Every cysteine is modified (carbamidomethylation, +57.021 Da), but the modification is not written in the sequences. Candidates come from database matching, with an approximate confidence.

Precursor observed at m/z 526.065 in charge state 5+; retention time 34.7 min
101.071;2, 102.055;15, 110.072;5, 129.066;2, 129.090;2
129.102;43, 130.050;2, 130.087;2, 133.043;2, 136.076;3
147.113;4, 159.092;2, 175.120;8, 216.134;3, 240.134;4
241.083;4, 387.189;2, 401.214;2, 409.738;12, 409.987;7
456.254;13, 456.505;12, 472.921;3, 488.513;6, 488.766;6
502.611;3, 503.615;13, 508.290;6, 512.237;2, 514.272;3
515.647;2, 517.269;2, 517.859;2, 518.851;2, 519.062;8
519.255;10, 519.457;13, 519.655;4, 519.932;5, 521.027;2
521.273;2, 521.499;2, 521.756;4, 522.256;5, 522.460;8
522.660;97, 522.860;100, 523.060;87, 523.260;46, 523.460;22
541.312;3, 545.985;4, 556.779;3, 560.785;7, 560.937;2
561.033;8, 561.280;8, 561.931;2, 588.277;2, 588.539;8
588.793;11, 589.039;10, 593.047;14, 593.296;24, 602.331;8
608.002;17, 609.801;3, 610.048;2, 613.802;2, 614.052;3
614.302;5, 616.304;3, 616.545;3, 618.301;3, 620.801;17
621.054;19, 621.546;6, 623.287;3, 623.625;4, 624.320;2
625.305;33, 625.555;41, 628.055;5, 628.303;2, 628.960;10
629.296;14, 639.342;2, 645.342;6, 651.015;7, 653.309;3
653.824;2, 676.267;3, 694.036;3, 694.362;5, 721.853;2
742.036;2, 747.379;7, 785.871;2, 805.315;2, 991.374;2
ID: KEECEEGEIPRPRPRPQHPER
Assignment confidence: 0.45
Observed mass: 2625.289 Da
Fragment assignments: 175.120 (y1 +R), 401.214 (y3 +PE), 508.290 (y12 3+), 545.985 (y13 3+ +I), 608.002 (y15 3+ +GE), 651.015 (y16 3+ +E), 694.036 (y17 3+ +E), 747.379 (y18 3+ +C), 387.189 (b3 +KEE), 676.267 (b5 +CE), 805.315 (b6 +E), 991.374 (b8 +GE), 240.134 (b2-H2O), 522.460 (p-H2O 5+), 522.660 (p-NH3 5+), 101.071 (immonium Q), 102.055 (immonium E), 110.072 (immonium H), 133.043 (immonium C(cam)), 522.860 (p-NH3 5+ M+1), 523.060 (p-NH3 5+ M+2), 523.260 (p-NH3 5+ M+3)

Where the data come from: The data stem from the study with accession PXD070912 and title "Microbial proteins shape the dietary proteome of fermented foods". Conditions of this sample: material: tempeh; extract: SDS lysate, S-Trap tryptic peptides. Proteins were digested with trypsin. Precursors were fragmented using HCD; instrument: Orbitrap Exploris 480.